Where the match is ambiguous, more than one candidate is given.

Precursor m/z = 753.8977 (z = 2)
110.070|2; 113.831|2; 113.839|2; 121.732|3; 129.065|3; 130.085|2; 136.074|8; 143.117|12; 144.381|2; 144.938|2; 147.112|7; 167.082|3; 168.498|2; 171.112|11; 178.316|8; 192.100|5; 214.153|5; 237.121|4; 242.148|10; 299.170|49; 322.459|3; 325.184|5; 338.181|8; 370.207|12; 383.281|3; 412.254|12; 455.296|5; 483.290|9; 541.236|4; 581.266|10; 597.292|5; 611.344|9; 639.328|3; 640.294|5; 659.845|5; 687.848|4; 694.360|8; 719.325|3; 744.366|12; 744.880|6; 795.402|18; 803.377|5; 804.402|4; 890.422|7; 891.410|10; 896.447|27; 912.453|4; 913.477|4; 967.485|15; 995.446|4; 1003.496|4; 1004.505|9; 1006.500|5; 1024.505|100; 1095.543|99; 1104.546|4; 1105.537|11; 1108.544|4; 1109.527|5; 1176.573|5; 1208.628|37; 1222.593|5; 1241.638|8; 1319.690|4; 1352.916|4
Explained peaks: 129.07 int AG, 136.07 immonium Y, 143.12 a2, 171.11 b2, 214.15 int LQ-CO, 242.15 int LQ, 299.17 b3, 338.18 y2, 370.21 int QIAG, 412.25 b4, 455.30 a5, 483.29 b5, 581.27 y4, 611.34 b7, 659.85 y12-H2O 2+, 694.36 y5, 795.40 y6, 896.45 y7, 967.49 y8, 1006.50 y9-H2O, 1024.51 y9, 1095.54 y10, 1208.63 y11
Best hit: GLQIAGATTLNEYR
Chance of being right: 0.99
Not ruled out: none close
Modified residues: none
Chemical formula: C65H107N19O22
Monoisotopic mass: 1505.7838 Da
Error: -2.0 ppm
Explained intensity: 71%
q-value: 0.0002
Order not shown by the fragments: G1-L2, N11-E12, Y13-R14

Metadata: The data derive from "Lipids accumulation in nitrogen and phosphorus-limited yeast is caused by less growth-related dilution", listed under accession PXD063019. Organisms in this study: Yarrowia lipolytica and Rhodotorula toruloides. Proteins were proteolysed with trypsin. Ion dissociation was performed by HCD.